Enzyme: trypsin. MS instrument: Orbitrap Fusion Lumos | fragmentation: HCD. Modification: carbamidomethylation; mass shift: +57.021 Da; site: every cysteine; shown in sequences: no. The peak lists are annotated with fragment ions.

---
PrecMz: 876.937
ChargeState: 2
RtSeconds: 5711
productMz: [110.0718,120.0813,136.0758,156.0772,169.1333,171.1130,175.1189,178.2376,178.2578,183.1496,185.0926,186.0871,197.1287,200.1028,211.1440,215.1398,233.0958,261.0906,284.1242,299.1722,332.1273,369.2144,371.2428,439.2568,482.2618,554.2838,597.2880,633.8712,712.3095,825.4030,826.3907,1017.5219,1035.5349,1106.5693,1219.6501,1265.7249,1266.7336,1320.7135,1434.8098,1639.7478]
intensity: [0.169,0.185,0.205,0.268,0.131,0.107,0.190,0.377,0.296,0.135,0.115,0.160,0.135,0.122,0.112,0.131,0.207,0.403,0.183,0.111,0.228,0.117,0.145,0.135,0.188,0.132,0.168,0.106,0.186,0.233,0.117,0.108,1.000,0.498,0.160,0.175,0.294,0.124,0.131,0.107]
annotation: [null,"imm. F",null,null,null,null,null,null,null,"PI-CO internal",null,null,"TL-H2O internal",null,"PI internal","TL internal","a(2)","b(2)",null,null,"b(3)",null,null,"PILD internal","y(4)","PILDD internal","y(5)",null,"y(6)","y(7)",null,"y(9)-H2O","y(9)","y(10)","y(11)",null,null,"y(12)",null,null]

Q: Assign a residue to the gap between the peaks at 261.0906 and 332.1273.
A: The separation is 71.0367, consistent with alanine (A) at residue mass 71.0371.

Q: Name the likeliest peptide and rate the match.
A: MEATTLAPILDDTFSK (very strong, 99%)

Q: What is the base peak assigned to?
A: It is y(9) at m/z 1035.5349: the last 9 residues (PILDDTFSK), charge 1+.

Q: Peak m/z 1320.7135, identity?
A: Peak at m/z 1320.7135, assigned y(12): the last 12 residues (TLAPILDDTFSK), charge 1+.